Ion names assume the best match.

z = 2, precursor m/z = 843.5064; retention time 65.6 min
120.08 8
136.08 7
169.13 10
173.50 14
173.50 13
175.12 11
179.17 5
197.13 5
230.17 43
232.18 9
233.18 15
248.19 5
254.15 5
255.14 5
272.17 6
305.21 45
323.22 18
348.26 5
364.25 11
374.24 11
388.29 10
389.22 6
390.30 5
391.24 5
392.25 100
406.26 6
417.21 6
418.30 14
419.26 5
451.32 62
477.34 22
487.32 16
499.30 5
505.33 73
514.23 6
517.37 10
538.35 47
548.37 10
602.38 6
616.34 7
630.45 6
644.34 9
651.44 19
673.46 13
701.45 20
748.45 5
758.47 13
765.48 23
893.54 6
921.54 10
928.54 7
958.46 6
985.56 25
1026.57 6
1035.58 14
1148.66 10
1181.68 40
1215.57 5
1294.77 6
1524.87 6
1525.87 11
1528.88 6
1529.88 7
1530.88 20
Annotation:
451.32  y1 +K[TMTpro]
538.35  y2 +S
651.44  y3 +I
765.48  y4 +N
928.54  y5 +Y
985.56  y6 +G
1181.68  y8 +PV
1294.77  y9 +L
392.25  b1 +[TMTpro]-S
505.33  b2 +L
602.38  b3 +P
701.45  b4 +V
758.47  b5 +G
921.54  b6 +Y
1035.58  b7 +N
1148.66  b8 +I
748.45  y4-NH3
487.32  b2-H2O
364.25  a1
477.34  a2
673.46  a4
893.54  a6
169.13  int. PV-CO
197.13  int. PV
254.15  int. PVG
417.21  int. PVGY
644.34  int. PVGYNI
136.08  imm(Y)
305.21  cleaved tag
Best match: [TMTpro]-SLPVGYNISK[TMTpro]
Posterior probability: 99%
Alternatives: none close
Modified residues: a TMTpro tag on the N-terminus and a TMTpro tag on K10
Formula: C65[13C]14H130N14[15N]4O21
Monoisotopic mass: 1685.0009 Da
Mass error: -1.6 ppm
Backbone bonds with an ion: 9 of 9
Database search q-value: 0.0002
Species: Rattus norvegicus
Residues the ladder does not order: none

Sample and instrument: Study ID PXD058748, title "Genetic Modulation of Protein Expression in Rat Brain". The biological source of the sample is Rattus norvegicus. Protein cleavage by trypsin. The fragmentation method was HCD, and the measurements were made on Orbitrap Fusion.